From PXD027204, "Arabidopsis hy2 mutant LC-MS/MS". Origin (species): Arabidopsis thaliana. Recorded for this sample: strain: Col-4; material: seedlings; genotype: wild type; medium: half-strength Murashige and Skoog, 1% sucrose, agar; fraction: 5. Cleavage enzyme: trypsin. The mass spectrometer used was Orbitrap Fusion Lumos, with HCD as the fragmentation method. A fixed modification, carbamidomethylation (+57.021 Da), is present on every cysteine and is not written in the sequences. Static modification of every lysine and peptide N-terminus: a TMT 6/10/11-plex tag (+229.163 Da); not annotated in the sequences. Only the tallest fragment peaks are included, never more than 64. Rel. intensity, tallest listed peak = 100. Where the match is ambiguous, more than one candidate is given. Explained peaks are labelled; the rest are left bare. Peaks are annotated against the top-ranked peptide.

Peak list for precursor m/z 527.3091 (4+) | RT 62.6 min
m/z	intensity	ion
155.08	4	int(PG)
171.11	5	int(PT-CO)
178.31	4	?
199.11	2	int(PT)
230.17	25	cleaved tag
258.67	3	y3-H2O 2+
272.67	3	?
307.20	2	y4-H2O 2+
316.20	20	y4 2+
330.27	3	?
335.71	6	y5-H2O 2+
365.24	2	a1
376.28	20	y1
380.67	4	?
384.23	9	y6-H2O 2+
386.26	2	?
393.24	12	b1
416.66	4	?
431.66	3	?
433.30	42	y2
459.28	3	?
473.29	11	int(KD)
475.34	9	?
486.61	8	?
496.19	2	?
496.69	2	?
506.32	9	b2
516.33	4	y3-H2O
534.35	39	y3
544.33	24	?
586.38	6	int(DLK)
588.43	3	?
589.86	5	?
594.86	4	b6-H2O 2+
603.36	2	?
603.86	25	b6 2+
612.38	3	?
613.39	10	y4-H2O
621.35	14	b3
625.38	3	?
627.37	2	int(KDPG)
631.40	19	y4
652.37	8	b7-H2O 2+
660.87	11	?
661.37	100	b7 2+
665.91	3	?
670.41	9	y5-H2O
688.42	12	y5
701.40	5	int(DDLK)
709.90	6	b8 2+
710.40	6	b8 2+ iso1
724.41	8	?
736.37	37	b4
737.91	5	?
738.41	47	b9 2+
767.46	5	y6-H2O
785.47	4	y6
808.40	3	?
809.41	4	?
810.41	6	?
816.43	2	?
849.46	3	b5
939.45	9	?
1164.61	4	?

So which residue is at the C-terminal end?
It is lysine (K).

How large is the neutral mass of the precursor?
Multiplying (m/z − 1.00728) by 4 gives a neutral mass of 2105.207 Da.

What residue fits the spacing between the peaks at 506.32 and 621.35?
The two peaks differ by 115.03; this matches aspartate (D), residue mass 115.03.

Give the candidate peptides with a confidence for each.
YIDDLKDPGPTGK [firm, 99%]

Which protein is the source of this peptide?
Fructose-1,6-bisphosphatase 1, chloroplastic (CFBP1, P25851), residues 311 to 323 (other genes whose proteins hold it: 1).